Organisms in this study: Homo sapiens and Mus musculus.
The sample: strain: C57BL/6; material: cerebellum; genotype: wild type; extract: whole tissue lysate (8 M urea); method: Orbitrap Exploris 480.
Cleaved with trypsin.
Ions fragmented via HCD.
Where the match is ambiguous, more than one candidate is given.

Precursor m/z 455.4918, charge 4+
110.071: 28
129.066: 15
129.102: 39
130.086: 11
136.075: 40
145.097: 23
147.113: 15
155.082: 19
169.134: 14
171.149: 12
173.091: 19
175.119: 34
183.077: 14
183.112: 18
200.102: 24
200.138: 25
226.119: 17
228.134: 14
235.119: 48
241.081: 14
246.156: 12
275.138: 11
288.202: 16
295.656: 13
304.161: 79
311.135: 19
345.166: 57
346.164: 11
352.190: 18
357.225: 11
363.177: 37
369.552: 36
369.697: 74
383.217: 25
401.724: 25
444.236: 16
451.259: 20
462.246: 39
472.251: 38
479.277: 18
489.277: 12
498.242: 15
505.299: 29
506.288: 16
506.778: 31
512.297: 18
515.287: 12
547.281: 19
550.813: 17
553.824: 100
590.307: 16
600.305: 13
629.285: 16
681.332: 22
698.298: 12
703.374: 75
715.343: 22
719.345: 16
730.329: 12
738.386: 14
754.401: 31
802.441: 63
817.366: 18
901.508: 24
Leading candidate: HPQVQEAQVVGVKDER
Certainty: 0.99
Monoisotopic mass: 1817.9384 Da
Explained intensity: 46%
Backbone bonds with an ion: 12 of 15
Protein: Medium-chain acyl-CoA ligase ACSF2, mitochondrial (Acsf2, Q8VCW8)
Residues: 532-547
Stretches of unproven order: H1-P2, G11-V12, K13-D14
Annotation:
110.071: 28 <imm. H>
129.066: 15 <?>
129.102: 39 <?>
130.086: 11 <?>
136.075: 40 <?>
145.097: 23 <?>
147.113: 15 <?>
155.082: 19 <?>
169.134: 14 <?>
171.149: 12 <?>
173.091: 19 <?>
175.119: 34 <y1>
183.077: 14 <?>
183.112: 18 <?>
200.102: 24 <AQ internal>
200.138: 25 <QV-CO internal>
226.119: 17 <PQ internal>
228.134: 14 <QV internal>
235.119: 48 <b2>
241.081: 14 <?>
246.156: 12 <?>
275.138: 11 <?>
288.202: 16 <?>
295.656: 13 <b5²⁺>
304.161: 79 <y2>
311.135: 19 <?>
345.166: 57 <b3-H2O>
346.164: 11 <?>
352.190: 18 <y6²⁺>
357.225: 11 <?>
363.177: 37 <b3>
369.552: 36 <?>
369.697: 74 <?>
383.217: 25 <?>
401.724: 25 <y7²⁺>
444.236: 16 <b4-H2O>
451.259: 20 <y8²⁺>
462.246: 39 <b4>
472.251: 38 <?>
479.277: 18 <?>
489.277: 12 <?>
498.242: 15 <?>
505.299: 29 <?>
506.288: 16 <?>
506.778: 31 <y9-NH3²⁺>
512.297: 18 <?>
515.287: 12 <y9²⁺>
547.281: 19 <y4>
550.813: 17 <?>
553.824: 100 <?>
590.307: 16 <b5>
600.305: 13 <?>
629.285: 16 <?>
681.332: 22 <?>
698.298: 12 <?>
703.374: 75 <y6>
715.343: 22 <?>
719.345: 16 <b6>
730.329: 12 <?>
738.386: 14 <?>
754.401: 31 <?>
802.441: 63 <y7>
817.366: 18 <?>
901.508: 24 <y8>